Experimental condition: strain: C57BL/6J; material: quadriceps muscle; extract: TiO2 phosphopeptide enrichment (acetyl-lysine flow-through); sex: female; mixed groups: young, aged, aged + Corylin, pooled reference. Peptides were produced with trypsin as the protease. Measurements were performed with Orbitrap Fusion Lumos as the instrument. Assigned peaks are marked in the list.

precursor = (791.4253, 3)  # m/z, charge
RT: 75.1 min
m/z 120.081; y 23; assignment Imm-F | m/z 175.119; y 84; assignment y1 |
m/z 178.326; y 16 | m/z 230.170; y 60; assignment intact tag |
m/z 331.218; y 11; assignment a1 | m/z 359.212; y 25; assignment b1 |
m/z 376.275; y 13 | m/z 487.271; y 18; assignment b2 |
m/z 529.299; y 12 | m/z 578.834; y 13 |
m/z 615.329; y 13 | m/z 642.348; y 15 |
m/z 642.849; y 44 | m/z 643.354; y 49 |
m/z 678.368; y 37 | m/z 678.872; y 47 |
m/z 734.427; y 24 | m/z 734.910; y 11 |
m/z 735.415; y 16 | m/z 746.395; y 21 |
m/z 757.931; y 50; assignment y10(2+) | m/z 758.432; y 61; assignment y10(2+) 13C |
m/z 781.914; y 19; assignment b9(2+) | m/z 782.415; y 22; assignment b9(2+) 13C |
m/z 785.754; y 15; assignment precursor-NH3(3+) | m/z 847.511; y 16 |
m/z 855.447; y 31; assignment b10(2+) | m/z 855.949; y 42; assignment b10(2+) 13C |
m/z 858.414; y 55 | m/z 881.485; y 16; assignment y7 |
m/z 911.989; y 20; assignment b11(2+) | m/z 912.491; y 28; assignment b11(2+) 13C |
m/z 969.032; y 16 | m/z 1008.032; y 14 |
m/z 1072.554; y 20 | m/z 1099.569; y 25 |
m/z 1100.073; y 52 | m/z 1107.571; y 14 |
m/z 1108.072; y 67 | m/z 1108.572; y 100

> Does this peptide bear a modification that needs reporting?
Yes (a TMT 6/10/11-plex tag on the N-terminus and a TMT 6/10/11-plex tag on K7).

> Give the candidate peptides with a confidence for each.
[TMT6plex]-EQIEEFK[TMT6plex]EAFLLFDR - highly likely